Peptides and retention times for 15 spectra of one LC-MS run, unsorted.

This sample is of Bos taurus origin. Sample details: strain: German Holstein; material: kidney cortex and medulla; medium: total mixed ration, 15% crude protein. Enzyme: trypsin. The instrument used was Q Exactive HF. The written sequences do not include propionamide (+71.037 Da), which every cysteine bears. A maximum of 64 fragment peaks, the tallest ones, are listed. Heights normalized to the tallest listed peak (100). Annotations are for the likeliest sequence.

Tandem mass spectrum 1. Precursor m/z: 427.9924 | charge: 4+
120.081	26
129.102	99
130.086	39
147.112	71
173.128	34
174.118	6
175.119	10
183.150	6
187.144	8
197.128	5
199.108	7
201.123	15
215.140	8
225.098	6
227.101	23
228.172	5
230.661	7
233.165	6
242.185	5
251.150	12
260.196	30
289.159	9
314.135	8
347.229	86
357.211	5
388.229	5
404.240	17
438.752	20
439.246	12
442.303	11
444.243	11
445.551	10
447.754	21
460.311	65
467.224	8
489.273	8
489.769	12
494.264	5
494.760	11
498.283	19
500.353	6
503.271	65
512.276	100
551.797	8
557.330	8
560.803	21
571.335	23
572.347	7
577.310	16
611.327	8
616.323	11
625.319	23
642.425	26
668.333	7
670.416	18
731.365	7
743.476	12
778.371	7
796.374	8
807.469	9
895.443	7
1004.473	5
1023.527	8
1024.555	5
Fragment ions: 147.112 y1 +K, 260.196 y2 +L, 347.229 y3 +S, 174.118 y3++, 460.311 y4 +L, 230.661 y4++, 228.172 b2 +KV, 357.211 b3 +E, 444.243 b4 +S, 557.330 b5 +I, 670.416 b6 +I, 807.469 b7 +H, 404.240 b7++, 447.754 b8++ +S, 1023.527 b9 +E, 512.276 b9++, 560.803 b10++ +P, 625.319 b11++ +E, 129.102 y1-H2O, 130.086 y1-NH3, 242.185 y2-H2O, 442.303 y4-H2O, 571.335 y5-H2O, 438.752 b8-H2O++, 439.246 b8-NH3++, 503.271 b9-H2O++, 551.797 b10-H2O++, 616.323 b11-H2O++, 173.128 int. SI-CO, 199.108 int. EP-CO, 201.123 int. SI, 225.098 int. HS, 227.101 int. EP, 251.150 int. IH, 314.135 int. SEP, 467.224 int. IHSE
Proposed sequence: KVESIIHSEPELSLK
Certainty: 0.99
Elution time: 48.9 minutes

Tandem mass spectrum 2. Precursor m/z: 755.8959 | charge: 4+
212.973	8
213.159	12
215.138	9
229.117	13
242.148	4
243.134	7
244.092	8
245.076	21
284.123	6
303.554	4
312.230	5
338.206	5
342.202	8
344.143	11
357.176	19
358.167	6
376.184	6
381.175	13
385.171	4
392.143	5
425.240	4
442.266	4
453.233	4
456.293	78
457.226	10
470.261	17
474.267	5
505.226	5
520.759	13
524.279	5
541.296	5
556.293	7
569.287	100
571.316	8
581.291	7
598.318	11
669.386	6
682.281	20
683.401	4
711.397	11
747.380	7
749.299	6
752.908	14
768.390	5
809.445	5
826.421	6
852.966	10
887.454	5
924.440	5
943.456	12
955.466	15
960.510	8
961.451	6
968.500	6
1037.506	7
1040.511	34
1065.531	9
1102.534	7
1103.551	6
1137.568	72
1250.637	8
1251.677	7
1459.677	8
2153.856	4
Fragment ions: 456.293 y4, 571.316 y5 +D, 943.456 y8 +GEW, 1040.511 y9 +P, 520.759 y9++, 1137.568 y10 +P, 569.287 y10++, 1250.637 y11 +L, 244.092 b2 +QD, 357.176 b3 +L, 470.261 b4 +I, 541.296 b5 +A, 598.318 b6 +G, 711.397 b7 +I, 826.421 b8 +D, 955.466 b9 +E, 1102.534 b10 +F, 1459.677 b13 +LDE, 453.233 b4-NH3, 524.279 b5-NH3, 581.291 b6-NH3, 442.266 a4, 683.401 a7, 213.159 int. VI, 229.117 int. DL, 242.148 int. IAG, 245.076 int. DE, 284.123 int. PGE, 342.202 int. DLI, 344.143 int. DEV, 376.184 int. FLD, 381.175 int. PPGE, 392.143 int. DEF, 457.226 int. LDEV, 505.226 int. IDEF, 682.281 int. PPGEWD
Proposed sequence: QDLIAGIDEFLDEVIVLPPGEWDPAIR
Certainty: 0.99
Elution time: 90.6 minutes

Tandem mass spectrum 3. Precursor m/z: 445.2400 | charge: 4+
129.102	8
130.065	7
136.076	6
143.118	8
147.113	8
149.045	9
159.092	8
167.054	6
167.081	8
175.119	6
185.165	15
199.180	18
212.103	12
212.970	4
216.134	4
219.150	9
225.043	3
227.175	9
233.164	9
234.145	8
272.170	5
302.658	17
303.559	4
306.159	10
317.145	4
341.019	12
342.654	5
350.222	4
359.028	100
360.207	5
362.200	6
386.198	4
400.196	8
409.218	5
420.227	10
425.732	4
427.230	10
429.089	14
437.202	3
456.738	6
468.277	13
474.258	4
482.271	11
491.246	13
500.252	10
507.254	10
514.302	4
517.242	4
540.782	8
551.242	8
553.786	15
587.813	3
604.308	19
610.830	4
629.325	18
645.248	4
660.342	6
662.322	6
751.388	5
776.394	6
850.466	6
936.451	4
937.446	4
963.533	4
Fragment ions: 147.113 y1 +K, 234.145 y2 +S, 420.227 y3 +W, 507.254 y4 +S, 604.308 y5 +P, 302.658 y5++, 350.222 b3 +VIH, 850.466 b7, 425.732 b7++, 963.533 b8 +L, 482.271 b8++, 587.813 b10++ +PN, 129.102 y1-H2O, 216.134 y2-H2O, 185.165 a2, 159.092 imm W
Proposed sequence: VIHKDWALPNPSWSK
Certainty: 0.99
Elution time: 54.1 minutes

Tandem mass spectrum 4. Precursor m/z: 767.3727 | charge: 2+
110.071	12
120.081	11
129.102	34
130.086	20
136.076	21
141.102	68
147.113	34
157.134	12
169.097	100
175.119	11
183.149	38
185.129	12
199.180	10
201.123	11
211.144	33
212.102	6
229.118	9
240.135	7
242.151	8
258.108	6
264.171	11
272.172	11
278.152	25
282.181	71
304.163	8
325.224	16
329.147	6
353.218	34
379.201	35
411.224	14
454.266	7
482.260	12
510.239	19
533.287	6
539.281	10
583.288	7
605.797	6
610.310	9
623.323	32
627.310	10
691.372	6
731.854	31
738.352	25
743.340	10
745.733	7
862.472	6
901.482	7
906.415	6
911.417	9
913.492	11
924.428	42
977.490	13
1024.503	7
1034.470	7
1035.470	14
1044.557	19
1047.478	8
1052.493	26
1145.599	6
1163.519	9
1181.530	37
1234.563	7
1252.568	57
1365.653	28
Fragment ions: 147.113 y1 +K, 278.152 y2 +M, 379.201 y3 +T, 510.239 y4 +M, 623.323 y5 +L, 738.352 y6 +D, 924.428 y7 +W, 1052.493 y8 +Q, 1181.530 y9 +E, 1252.568 y10 +A, 1365.653 y11 +L, 731.854 y12++ +P, 169.097 b2 +AP, 282.181 b3 +L, 353.218 b4 +A, 482.260 b5 +E, 911.417 b8 +QWD, 1024.503 b9 +L, 129.102 y1-H2O, 130.086 y1-NH3, 906.415 y7-H2O, 1034.470 y8-H2O, 1035.470 y8-NH3, 1163.519 y9-H2O, 1234.563 y10-H2O, 264.171 b3-H2O, 141.102 a2, 325.224 a4, 454.266 a5, 157.134 int. LA-CO, 183.149 int. PL-CO, 185.129 int. LA, 201.123 int. DL-CO, 211.144 int. PL, 229.118 int. DL, 258.108 int. EQ, 329.147 int. AEQ, 411.224 int. PLAE, 539.281 int. PLAEQ
Proposed sequence: APLAEQWDLMTMK
Certainty: 0.99
Elution time: 72.9 minutes

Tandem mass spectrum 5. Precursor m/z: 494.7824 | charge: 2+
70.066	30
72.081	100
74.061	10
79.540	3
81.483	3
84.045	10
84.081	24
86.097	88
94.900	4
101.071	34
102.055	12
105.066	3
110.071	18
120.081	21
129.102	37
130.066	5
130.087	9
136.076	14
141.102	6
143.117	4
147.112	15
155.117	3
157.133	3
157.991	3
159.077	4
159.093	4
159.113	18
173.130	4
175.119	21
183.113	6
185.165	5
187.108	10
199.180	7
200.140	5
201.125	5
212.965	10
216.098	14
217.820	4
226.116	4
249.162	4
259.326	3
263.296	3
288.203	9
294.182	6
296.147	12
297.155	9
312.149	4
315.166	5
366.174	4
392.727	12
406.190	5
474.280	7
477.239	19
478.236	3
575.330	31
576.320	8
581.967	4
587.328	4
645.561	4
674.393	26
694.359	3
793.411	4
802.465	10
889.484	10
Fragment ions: 175.119 y1 +R, 288.203 y2 +L, 474.280 y3 +W, 575.330 y4 +T, 674.393 y5 +V, 802.465 y6 +Q, 889.484 y7 +S, 187.108 b2 +VS, 315.166 b3 +Q, 392.727 y6-H2O++, 297.155 b3-H2O, 159.113 a2, 173.130 int. VT-CO, 183.113 int. VT-H2O, 201.125 int. VT, 216.098 int. SQ, 72.081 imm V, 74.061 imm T, 84.045 imm Q-NH3, 86.097 imm L/I, 101.071 imm Q, 159.093 imm W
Proposed sequence: VSQVTWLR
Certainty: 0.99
Elution time: 44.7 minutes

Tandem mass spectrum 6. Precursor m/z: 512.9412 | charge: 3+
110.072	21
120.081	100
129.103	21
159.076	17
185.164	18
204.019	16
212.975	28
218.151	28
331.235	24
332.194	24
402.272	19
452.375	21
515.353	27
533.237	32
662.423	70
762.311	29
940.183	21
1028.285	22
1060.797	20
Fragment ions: 218.151 y2 +AK, 331.235 y3 +I, 402.272 y4 +A, 515.353 y5 +L, 662.423 y6 +F, 533.237 b5, 762.311 b7 +ND, 129.103 y1-H2O, 120.081 imm F
Proposed sequence: TAM[+15.9949]NVNDLFLAIAK
Certainty: 0.99
Elution time: 75.1 minutes

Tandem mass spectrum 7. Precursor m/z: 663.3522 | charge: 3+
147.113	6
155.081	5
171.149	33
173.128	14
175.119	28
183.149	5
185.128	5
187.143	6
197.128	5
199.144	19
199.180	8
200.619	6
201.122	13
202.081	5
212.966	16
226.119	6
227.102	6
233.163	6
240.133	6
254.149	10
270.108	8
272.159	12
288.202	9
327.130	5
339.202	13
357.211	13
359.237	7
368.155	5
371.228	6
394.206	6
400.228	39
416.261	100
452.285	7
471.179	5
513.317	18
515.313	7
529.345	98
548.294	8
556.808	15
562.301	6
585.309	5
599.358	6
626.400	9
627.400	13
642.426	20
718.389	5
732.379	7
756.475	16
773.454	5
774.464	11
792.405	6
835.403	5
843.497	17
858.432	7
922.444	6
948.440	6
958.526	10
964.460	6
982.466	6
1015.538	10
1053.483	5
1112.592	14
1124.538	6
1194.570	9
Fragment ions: 175.119 y1 +R, 288.202 y2 +L, 359.237 y3 +A, 416.261 y4 +G, 529.345 y5 +L, 642.426 y6 +L, 756.475 y7 +N, 843.497 y8 +S, 958.526 y9 +D, 1015.538 y10 +G, 1112.592 y11 +P, 556.808 y11++, 585.309 y12++ +G, 199.144 b2 +VV, 357.211 b4 +GT, 732.379 b7 +IFD, 548.294 y11-NH3++, 339.202 b4-H2O, 452.285 b5-H2O, 599.358 b6-H2O, 858.432 b9-H2O, 171.149 a2, 155.081 int. GP, 185.128 int. AL, 202.081 int. SN, 254.149 int. GTI-H2O, 270.108 int. PGD, 272.159 int. GTI, 327.130 int. GPGD, 371.228 int. VGTI, 471.179 int. PGDSN
Proposed sequence: VVGTIFDSGPGDSNLLGALR
Certainty: 0.99
Elution time: 80.2 minutes

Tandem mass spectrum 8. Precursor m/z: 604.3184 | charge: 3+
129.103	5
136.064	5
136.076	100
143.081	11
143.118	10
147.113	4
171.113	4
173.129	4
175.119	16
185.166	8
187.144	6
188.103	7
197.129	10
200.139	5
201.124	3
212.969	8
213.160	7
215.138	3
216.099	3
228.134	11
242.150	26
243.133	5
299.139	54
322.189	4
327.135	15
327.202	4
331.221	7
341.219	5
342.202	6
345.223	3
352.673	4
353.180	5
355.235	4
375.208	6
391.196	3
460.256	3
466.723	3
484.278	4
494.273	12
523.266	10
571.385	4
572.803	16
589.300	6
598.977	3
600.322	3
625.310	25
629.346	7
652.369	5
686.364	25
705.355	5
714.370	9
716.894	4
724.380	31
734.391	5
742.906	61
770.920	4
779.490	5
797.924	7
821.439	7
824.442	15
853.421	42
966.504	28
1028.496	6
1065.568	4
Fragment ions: 175.119 y1 +R, 331.221 y2 +R, 460.256 y3 +E, 589.300 y4 +E, 352.673 y5++ +D, 466.723 y7++ +ID, 523.266 y8++ +L, 572.803 y9++ +V, 629.346 y10++ +L, 686.364 y11++ +N, 742.906 y12++ +L, 824.442 y13++ +Y, 327.135 b2 +YY, 1028.496 y8-NH3, 734.391 y12-NH3++, 299.139 a2, 185.166 int. LV-CO, 200.139 int. LN-CO, 213.160 int. LV, 228.134 int. LN, 327.202 int. NLV, 341.219 int. LNL, 342.202 int. LID, 391.196 int. YLN, 136.076 imm Y
Proposed sequence: YYLNLVLIDDEERR
Certainty: 0.99
Elution time: 71.8 minutes

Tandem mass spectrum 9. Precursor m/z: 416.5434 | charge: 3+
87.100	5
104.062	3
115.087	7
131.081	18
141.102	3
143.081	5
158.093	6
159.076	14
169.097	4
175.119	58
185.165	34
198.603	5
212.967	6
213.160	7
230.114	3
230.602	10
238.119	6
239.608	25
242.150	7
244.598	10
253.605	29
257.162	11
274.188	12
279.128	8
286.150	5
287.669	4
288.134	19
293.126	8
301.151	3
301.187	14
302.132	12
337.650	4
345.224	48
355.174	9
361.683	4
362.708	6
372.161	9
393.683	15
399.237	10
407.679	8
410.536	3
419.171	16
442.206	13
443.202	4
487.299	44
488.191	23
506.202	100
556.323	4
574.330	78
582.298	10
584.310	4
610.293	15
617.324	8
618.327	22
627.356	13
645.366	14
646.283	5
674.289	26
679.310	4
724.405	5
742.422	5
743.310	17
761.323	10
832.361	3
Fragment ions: 175.119 y1 +R, 274.188 y2 +V, 345.224 y3 +A, 487.299 y5 +AA, 574.330 y6 +S, 287.669 y6++, 645.366 y7 +A, 742.422 y8 +P, 419.171 b3 +RM[+15.9949]D, 506.202 b4 +S, 253.605 b4++, 302.132 b5++ +P, 674.289 b6 +A, 337.650 b6++, 761.323 b7 +S, 832.361 b8 +A, 158.093 y1-NH3, 257.162 y2-NH3, 399.237 y4-NH3, 556.323 y6-H2O, 627.356 y7-H2O, 724.405 y8-H2O, 362.708 y8-H2O++, 355.174 b3-CH4SO, 442.206 b4-CH4SO, 488.191 b4-H2O, 244.598 b4-H2O++, 293.126 b5-H2O++, 610.293 b6-CH4SO, 743.310 b7-H2O, 372.161 b7-H2O++, 407.679 b8-H2O++, 443.202 b9-H2O++, 410.536 p-H2O+++, 115.087 int. AA-CO, 131.081 int. AS-CO, 141.102 int. PA-CO, 143.081 int. AA, 159.076 int. AS, 169.097 int. PA, 230.114 int. ASA, 242.150 int. AAV, 301.151 int. ASAA
Proposed sequence: RM[+15.9949]DSPASAAAVR
Certainty: 0.99
Elution time: 14.9 minutes

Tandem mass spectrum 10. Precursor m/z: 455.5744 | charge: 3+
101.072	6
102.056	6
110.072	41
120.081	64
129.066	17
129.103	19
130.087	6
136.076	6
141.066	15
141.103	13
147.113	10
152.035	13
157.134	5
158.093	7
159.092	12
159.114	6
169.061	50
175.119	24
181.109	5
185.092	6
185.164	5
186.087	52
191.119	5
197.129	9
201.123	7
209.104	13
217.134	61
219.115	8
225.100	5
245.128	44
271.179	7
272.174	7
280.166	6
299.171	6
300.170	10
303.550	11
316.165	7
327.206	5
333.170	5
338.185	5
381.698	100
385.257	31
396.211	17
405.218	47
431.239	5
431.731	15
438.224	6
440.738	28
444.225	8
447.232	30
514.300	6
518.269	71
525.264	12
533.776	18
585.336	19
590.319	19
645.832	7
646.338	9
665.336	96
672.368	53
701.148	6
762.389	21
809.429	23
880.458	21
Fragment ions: 175.119 y1 +R, 385.257 y3 +PL, 514.300 y4 +E, 585.336 y5 +A, 672.368 y6 +S, 809.429 y7 +H, 405.218 y7++, 880.458 y8 +A, 440.738 y8++, 533.776 y9++ +W, 590.319 y10++ +L, 186.087 b2 +GQ, 299.171 b3 +L, 396.211 y7-H2O++, 431.731 y8-H2O++, 525.264 y9-NH3++, 645.832 y11-NH3++, 169.061 b2-NH3, 158.093 a2, 271.179 a3, 181.109 int. AH-CO, 209.104 int. AH, 225.100 int. HS, 272.174 int. LW-CO, 300.170 int. LW, 101.072 imm Q, 102.056 imm E, 110.072 imm H, 159.092 imm W, 646.338 y11-NH3++ 13C
Proposed sequence: GQLWAHSAEPLR
Certainty: 0.99
Elution time: 41.2 minutes

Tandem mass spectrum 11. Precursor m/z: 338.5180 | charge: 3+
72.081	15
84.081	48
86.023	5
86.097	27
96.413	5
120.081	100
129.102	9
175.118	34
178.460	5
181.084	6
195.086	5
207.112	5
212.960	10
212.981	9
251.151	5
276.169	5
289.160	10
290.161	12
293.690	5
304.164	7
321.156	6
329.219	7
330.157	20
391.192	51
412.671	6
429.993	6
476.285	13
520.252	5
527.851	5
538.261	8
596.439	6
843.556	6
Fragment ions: 175.118 y1 +R, 304.164 y2 +E, 391.192 y3 +S, 538.261 y4 +F, 276.169 b2 +KF, 476.285 b4 +SL, 520.252 y4-H2O, 84.081 imm K-NH3, 86.097 imm L/I, 120.081 imm F
Proposed sequence: KFSLFSER
Certainty: 0.99
Elution time: 43.7 minutes

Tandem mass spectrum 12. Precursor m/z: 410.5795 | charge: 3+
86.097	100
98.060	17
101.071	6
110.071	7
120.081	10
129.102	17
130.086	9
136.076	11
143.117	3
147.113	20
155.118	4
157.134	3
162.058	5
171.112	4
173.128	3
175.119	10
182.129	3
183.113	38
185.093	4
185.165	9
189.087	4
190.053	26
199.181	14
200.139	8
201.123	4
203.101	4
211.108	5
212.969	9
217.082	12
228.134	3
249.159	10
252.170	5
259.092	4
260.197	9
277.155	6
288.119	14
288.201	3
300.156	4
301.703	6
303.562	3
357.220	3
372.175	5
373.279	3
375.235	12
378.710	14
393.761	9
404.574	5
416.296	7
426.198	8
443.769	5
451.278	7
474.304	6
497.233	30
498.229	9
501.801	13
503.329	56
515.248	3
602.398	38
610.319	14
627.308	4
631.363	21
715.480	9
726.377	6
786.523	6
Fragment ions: 147.113 y1 +K, 416.296 y3 +LR, 503.329 y4 +S, 252.170 y4++, 602.398 y5 +V, 301.703 y5++, 715.480 y6 +L, 786.523 y7 +A, 393.761 y7++, 451.278 y8++ +D, 501.801 y9++ +T, 228.134 b2 +QV, 515.248 b5 +TDA, 129.102 y1-H2O, 130.086 y1-NH3, 211.108 b2-NH3, 426.198 b4-H2O, 497.233 b5-H2O, 610.319 b6-H2O, 101.071 a1, 200.139 a2, 404.574 p-H2O+++, 173.128 int. VT-CO, 183.113 int. VT-H2O, 189.087 int. TD-CO, 201.123 int. VT, 217.082 int. TD, 288.119 int. TDA, 300.156 int. DAL, 86.097 imm L/I
Proposed sequence: QVTDALVSLRK
Certainty: 0.99
Elution time: 44.2 minutes

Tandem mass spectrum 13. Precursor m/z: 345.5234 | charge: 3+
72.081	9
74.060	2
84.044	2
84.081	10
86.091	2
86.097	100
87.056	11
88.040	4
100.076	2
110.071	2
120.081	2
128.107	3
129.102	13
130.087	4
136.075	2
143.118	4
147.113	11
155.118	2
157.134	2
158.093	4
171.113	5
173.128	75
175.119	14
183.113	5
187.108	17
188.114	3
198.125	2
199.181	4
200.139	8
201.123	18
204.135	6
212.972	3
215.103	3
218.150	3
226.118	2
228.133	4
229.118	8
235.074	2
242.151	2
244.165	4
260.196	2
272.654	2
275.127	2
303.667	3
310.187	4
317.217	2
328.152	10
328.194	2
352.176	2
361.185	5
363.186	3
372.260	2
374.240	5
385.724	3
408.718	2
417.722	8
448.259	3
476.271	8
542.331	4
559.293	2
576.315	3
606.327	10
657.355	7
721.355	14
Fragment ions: 147.113 y1 +K, 74.060 y1++, 244.165 y2 +P, 372.260 y3 +K, 606.327 y5 +SM[+15.9949], 303.667 y5++, 721.355 y6 +D, 361.185 y6++, 417.722 y7++ +I, 201.123 b2 +SI, 129.102 y1-H2O, 130.087 y1-NH3, 542.331 y5-CH4SO, 657.355 y6-CH4SO, 352.176 y6-H2O++, 385.724 y7-CH4SO++, 408.718 y7-H2O++, 183.113 b2-H2O, 173.128 a2, 229.118 int. ID, 235.074 int. SM[+15.9949], 84.081 imm K-NH3, 86.097 imm L/I, 88.040 imm D
Proposed sequence: SIIDSM[+15.9949]KPK
Certainty: 0.99
Elution time: 20.0 minutes

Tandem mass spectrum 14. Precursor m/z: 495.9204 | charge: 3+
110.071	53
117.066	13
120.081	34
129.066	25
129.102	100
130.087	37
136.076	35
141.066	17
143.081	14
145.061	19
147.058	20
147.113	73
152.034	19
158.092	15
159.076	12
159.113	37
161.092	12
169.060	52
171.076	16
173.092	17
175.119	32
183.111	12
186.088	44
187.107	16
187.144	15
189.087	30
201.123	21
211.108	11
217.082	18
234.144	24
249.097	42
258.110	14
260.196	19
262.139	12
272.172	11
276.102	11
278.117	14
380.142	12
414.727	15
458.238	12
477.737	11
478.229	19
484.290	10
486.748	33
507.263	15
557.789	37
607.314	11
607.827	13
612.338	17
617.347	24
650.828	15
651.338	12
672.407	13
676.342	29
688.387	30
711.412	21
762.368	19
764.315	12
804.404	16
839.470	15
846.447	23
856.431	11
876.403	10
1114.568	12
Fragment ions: 147.113 y1 +K, 234.144 y2 +S, 484.290 y4 +HL, 612.338 y5 +Q, 711.412 y6 +V, 839.470 y7 +Q, 507.263 y8++ +C, 1114.568 y9 +T, 557.789 y9++, 607.314 y10++ +V, 650.828 y11++ +S, 186.088 b2 +GQ, 129.102 y1-H2O, 130.087 y1-NH3, 169.060 b2-NH3, 158.092 a2, 110.071 imm H
Proposed sequence: GQSVTCQVQHLSK
Certainty: 0.99
Elution time: 24.0 minutes

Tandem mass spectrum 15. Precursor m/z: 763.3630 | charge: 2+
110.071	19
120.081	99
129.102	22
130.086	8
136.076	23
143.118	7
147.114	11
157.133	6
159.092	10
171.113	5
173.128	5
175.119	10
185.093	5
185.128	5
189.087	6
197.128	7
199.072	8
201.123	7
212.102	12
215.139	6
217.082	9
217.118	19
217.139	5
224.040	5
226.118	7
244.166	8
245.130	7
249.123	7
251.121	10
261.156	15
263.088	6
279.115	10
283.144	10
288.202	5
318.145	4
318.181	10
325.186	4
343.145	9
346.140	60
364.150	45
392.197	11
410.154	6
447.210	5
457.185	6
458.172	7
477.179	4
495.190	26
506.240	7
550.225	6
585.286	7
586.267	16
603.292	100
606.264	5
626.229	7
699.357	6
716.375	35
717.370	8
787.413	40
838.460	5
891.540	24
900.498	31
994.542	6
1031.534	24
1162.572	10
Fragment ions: 147.114 y1 +K, 261.156 y2 +N, 392.197 y3 +M, 506.240 y4 +N, 603.292 y5 +P, 716.375 y6 +L, 787.413 y7 +A, 900.498 y8 +I, 1031.534 y9 +M, 1162.572 y10 +M, 217.082 b2 +DT, 364.150 b3 +F, 495.190 b4 +M, 626.229 b5 +M, 129.102 y1-H2O, 130.086 y1-NH3, 586.267 y5-NH3, 699.357 y6-NH3, 199.072 b2-H2O, 346.140 b3-H2O, 477.179 b4-H2O, 189.087 a2, 157.133 int. IA-CO, 185.128 int. IA, 212.102 int. PN, 217.139 int. MI-CO, 245.130 int. MI, 249.123 int. TF, 251.121 int. FM-CO, 263.088 int. MM, 279.115 int. FM, 325.186 int. LPN, 343.145 int. PNM, 410.154 int. FMM, 447.210 int. MMIA, 457.185 int. PNMN, 120.081 imm F
Proposed sequence: DTFMMIALPNMNK
Certainty: 0.99
Elution time: 81.0 minutes